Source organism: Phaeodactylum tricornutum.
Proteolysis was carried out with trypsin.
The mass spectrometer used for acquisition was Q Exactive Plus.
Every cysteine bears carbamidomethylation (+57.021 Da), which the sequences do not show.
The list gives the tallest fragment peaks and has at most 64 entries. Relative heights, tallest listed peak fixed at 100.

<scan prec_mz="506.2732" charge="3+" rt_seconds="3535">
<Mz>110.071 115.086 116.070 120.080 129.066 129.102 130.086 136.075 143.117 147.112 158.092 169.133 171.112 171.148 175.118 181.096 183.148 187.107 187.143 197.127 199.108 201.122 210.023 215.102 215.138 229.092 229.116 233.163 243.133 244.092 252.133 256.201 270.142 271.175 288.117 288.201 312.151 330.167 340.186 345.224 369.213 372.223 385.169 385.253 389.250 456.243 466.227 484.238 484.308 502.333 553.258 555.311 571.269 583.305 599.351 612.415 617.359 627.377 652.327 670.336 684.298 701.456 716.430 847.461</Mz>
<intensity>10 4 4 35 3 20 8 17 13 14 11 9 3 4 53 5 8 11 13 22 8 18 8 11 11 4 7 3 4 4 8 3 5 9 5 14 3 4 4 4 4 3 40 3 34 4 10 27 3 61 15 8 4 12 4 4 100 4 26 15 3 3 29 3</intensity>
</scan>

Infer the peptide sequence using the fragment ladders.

Precursor m/z = 506.2732, charge = 3+, neutral mass = 1515.798 Da.

With water plus a proton (19.018) as the starting point, the y ladder from the C-terminus reads:
y1 175.118: +156.100 = R
y2 288.201: +113.083 = L/I
y3 389.250: +101.049 = T
y4 502.333: +113.083 = L/I
y5 617.359: +115.026 = D
y6 716.430: +99.071 = V
y7 847.461: +131.031 = M
From the end of the y ladder to the whole peptide (MH+): 669.34 = a gap, left open

b series (read from the N-terminus; start 1.007, a proton):
b2 197.127: +196.120 = a gap consistent with P + V
b4 369.213: +172.086 = a gap consistent with A + T
b5 484.238: +115.025 = D
b6 583.305: +99.067 = V
b7 670.336: +87.031 = S

Sequence with mass gaps: (196.120 Da)(172.086 Da)DVSMVDLTLR. Leu and Ile weigh the same, so both are written L.

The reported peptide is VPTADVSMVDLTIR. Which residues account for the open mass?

- VP: calculated 196.121, observed 196.120
- TA: calculated 172.085, observed 172.086
Its calculated mass is 1515.797 Da, and the precursor gives 1515.798.

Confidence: 99%
Fragment matches:
- y(1), 175.118
- y(2), 288.201
- y(3), 389.250
- y(4), 502.333
- y(5), 617.359
- y(6), 716.430
- y(7), 847.461
- b(2), 197.127
- b(4), 369.213
- b(5), 484.238
- b(6), 583.305
- b(7), 670.336
- y(1)-NH3, 158.092
- y(2)-NH3, 271.175
- y(3)-NH3, 372.223
- y(5)-H2O, 599.351
- b(5)-H2O, 466.227
- b(7)-H2O, 652.327
- a(2), 169.133
- a(5), 456.243
- a(6), 555.311
- internal-PT-CO, 171.112
- internal-PT-H2O, 181.096
- internal-VS, 187.107
- internal-LT-CO, 187.143
- internal-PT, 199.108
- internal-DL-CO, 201.122
- internal-DV, 215.102
- internal-LT, 215.138
- internal-DL, 229.116
- internal-PTA-H2O, 252.133
- internal-PTA, 270.142
- internal-TAD, 288.117
- internal-DLT, 330.167
- internal-PTAD, 385.169
- internal-PTADVS, 571.269